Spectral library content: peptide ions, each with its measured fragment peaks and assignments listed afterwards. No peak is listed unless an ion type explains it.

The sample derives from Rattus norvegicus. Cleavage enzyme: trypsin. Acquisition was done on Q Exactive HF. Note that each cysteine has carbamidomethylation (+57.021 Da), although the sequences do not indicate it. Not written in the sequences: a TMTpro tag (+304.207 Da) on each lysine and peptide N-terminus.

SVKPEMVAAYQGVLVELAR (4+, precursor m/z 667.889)
m/z 136.076; intensity 55; label Imm-Y
m/z 158.092; intensity 4; label y1-NH3
m/z 175.119; intensity 14; label y1
m/z 185.165; intensity 5; label internal-VL-CO
m/z 199.108; intensity 8; label internal-PE-CO
m/z 213.160; intensity 4; label internal-VL
m/z 227.103; intensity 10; label internal-PE
m/z 229.118; intensity 4; label internal-VE
m/z 292.129; intensity 5; label internal-YQ
m/z 305.215; intensity 10; label cleaved tag
m/z 342.200; intensity 4; label internal-LVE
m/z 359.240; intensity 8; label y3
m/z 392.246; intensity 5; label b1
m/z 488.283; intensity 13; label y4
m/z 587.351; intensity 23; label y5
m/z 700.436; intensity 34; label y6
m/z 799.504; intensity 11; label y7
m/z 856.525; intensity 59; label y8
m/z 923.617; intensity 60; label b3
m/z 967.558; intensity 11; label y9-NH3
m/z 984.585; intensity 21; label y9
m/z 1121.719; intensity 5; label a5
m/z 1147.647; intensity 10; label y10
m/z 1149.713; intensity 86; label b5
m/z 1218.686; intensity 9; label y11
m/z 1252.760; intensity 13; label a6
m/z 1280.753; intensity 100; label b6
m/z 1289.721; intensity 8; label y12
m/z 1351.826; intensity 12; label a7
m/z 1379.822; intensity 57; label b7
m/z 1422.868; intensity 4; label a8
m/z 1450.859; intensity 67; label b8
m/z 1493.900; intensity 4; label a9
m/z 1521.896; intensity 37; label b9
m/z 1684.962; intensity 4; label b10
m/z 1870.039; intensity 5; label b12
Estimated probability: 0.99

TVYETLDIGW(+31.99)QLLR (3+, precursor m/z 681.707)
m/z 136.076; intensity 36; label Imm-Y
m/z 158.092; intensity 2; label y1-NH3
m/z 175.119; intensity 22; label y1
m/z 187.144; intensity 9; label internal-TL-CO
m/z 201.123; intensity 9; label internal-LD-CO
m/z 215.139; intensity 5; label internal-TL
m/z 229.118; intensity 4; label internal-LD
m/z 271.174; intensity 3; label y2-NH3
m/z 276.098; intensity 2; label internal-GW(+31.99)
m/z 288.203; intensity 9; label y2
m/z 293.113; intensity 5; label internal-YE
m/z 305.215; intensity 5; label cleaved tag
m/z 330.166; intensity 8; label internal-TLD
m/z 401.287; intensity 5; label y3
m/z 404.156; intensity 6; label internal-GW(+31.99)Q
m/z 406.262; intensity 16; label b1
m/z 477.336; intensity 4; label a2
m/z 487.320; intensity 5; label b2-H2O
m/z 505.331; intensity 53; label b2
m/z 517.240; intensity 4; label internal-IGW(+31.99)Q
m/z 529.346; intensity 7; label y4
m/z 640.399; intensity 7; label a3
m/z 668.394; intensity 50; label b3
m/z 730.389; intensity 20; label y5-NH3
m/z 747.415; intensity 12; label y5
m/z 769.443; intensity 6; label a4
m/z 787.409; intensity 4; label y6-NH3
m/z 797.437; intensity 60; label b4
m/z 804.436; intensity 100; label y6
m/z 870.489; intensity 4; label a5
m/z 880.474; intensity 35; label b5-H2O
m/z 898.484; intensity 35; label b5
m/z 917.520; intensity 45; label y7
m/z 993.558; intensity 3; label b6-H2O
m/z 1011.569; intensity 3; label b6
m/z 1014.537; intensity 2; label y8-H2O
m/z 1015.524; intensity 3; label y8-NH3
m/z 1032.547; intensity 72; label y8
m/z 1108.585; intensity 5; label b7-H2O
m/z 1126.596; intensity 29; label b7
m/z 1145.632; intensity 13; label y9
m/z 1246.680; intensity 7; label y10
Estimated probability: 0.90